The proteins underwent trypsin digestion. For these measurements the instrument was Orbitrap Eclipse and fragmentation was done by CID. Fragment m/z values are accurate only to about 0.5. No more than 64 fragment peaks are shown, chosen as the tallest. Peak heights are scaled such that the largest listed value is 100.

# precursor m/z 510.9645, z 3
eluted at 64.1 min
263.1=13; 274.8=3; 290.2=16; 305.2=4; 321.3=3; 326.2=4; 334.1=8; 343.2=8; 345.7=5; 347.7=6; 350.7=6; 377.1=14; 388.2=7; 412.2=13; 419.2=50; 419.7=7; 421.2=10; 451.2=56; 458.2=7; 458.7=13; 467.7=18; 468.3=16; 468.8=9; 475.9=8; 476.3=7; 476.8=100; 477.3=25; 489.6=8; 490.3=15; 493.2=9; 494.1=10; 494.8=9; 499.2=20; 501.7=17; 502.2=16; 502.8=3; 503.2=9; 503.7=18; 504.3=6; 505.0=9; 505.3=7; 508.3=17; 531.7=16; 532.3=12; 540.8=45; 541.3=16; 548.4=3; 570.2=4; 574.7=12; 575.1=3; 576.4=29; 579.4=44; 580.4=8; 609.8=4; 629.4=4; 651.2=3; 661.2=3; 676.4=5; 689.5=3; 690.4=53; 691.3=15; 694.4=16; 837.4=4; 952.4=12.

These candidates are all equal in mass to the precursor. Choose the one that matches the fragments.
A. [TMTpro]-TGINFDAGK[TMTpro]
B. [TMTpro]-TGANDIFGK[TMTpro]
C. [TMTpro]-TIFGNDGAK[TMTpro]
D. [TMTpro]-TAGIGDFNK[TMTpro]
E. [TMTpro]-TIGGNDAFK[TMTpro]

Answer: A

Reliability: firm
Ion assignments:
290.2 y3^2+
345.7 b4^2+
347.7 y4^2+
412.2 y5-18^2+
419.2 b5^2+
421.2 y5^2+
451.2 y1
467.7 b6-18^2+
476.8 b6^2+
490.3 y2-18
508.3 y2
531.7 b8-18^2+
540.8 b8^2+
548.4 a3
576.4 b3
579.4 y3
580.4 y3 iso1
676.4 y4-18
690.4 b4
691.3 b4 iso1
694.4 y4
837.4 b5
952.4 b6